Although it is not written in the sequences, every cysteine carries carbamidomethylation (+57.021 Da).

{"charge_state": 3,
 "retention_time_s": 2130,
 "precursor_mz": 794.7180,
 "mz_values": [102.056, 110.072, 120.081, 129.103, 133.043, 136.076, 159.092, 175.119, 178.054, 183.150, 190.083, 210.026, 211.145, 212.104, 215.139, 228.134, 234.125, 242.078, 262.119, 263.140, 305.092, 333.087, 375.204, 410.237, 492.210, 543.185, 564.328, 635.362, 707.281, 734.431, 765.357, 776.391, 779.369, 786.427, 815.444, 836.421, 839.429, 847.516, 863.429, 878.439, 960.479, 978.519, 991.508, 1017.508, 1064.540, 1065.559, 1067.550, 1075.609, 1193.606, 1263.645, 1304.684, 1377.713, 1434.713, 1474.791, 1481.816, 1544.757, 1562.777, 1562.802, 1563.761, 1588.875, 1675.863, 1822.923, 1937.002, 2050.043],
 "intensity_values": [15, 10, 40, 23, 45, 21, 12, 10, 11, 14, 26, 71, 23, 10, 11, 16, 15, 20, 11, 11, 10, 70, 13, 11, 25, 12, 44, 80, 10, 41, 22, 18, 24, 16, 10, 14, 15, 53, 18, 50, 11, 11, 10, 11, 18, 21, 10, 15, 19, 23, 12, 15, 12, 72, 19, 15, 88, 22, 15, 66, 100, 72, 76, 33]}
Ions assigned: 1675.863 -> y15 | 1562.777 -> y14 | 635.362 -> y6 | 1937.002 -> y17 | 1822.923 -> y16 | 333.087 -> b3 | 847.516 -> y8 | 133.043 -> Imm-C(cam) | 564.328 -> y5 | 734.431 -> y7 | 120.081 -> Imm-F | 2050.043 -> y18 | 129.103 -> y1-H2O | 228.134 -> internal LN | 234.125 -> internal NF-CO | 1075.609 -> y10 | 102.056 -> Imm-E | 1544.757 -> y14-H2O | 375.204 -> internal LNF | 1304.684 -> y12 | 543.185 -> b5-NH3 | 262.119 -> internal NF | 960.479 -> y17-NH3^2 | 707.281 -> b6 | 305.092 -> a3
Best match: DGCLNFIEENDEVLVAGFGRK
Match confidence: 0.99
Elemental formula: C103H160N28O35S; Explained intensity: 53%; Protein match: Ribosomal protein S23 (S12), putative (ACA1_232480, L8H109); Organism: Acanthamoeba castellanii

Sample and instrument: Sample: Acanthamoeba castellanii str. Neff. Proteomic identification of cyst wall proteins of Acanthamoeba castellanii from purified mature cyst walls. Biological replicates were digested in solution or in gel with trypsin or chymotrypsin and analysed by LC-MS/MS to identify lectin families. Sample details: strain: Neff; material: purified mature cyst walls. enzyme=trypsin.